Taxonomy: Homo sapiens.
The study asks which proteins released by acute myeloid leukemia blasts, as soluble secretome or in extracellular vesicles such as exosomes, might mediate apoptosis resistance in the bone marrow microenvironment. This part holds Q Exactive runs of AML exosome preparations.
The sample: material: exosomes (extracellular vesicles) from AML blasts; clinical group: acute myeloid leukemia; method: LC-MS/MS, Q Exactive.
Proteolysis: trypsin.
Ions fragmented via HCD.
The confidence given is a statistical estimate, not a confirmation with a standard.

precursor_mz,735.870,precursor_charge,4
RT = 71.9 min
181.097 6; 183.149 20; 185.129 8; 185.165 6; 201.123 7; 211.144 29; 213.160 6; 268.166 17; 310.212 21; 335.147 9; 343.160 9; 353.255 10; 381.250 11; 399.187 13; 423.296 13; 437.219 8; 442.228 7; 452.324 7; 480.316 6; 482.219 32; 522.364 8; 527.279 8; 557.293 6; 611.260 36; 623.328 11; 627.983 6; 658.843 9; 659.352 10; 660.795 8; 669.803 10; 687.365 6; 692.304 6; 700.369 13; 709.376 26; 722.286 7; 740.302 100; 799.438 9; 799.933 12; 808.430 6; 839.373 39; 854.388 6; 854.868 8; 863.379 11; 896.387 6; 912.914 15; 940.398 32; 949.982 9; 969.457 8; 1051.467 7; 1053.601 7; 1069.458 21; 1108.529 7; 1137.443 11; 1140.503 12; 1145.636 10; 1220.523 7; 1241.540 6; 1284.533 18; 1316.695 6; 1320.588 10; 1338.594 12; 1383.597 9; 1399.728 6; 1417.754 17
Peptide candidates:
- AIPLVLVSGNHDIGNTPTAETVEEFC(cam)R as its M+1 isotope | 50%
- AIPLVLVSGN(deam)HDIGNTPTAETVEEFC(cam)R | 20%
- AIPLVLVSGNHDIGN(deam)TPTAETVEEFC(cam)R | 20%
Protein's organism: Homo sapiens
Measured neutral mass: 2939.451 Da (M+1 peak)
Annotation for the leading candidate: 185.13 -> b2; 310.21 -> PLV internal; 335.15 -> y2; 399.19 -> PTAE internal; 423.30 -> IPLV internal; 482.22 -> y3; 522.36 -> PLVLV internal; 611.26 -> y4; 660.80 -> y11-H2O++; 669.80 -> y11++; 722.29 -> y5-H2O; 740.30 -> y5; 839.37 -> y6; 1051.47 -> y8-H2O; 1069.46 -> y8; 1140.50 -> y9; 1241.54 -> y10; 1320.59 -> y11-H2O; 1338.59 -> y11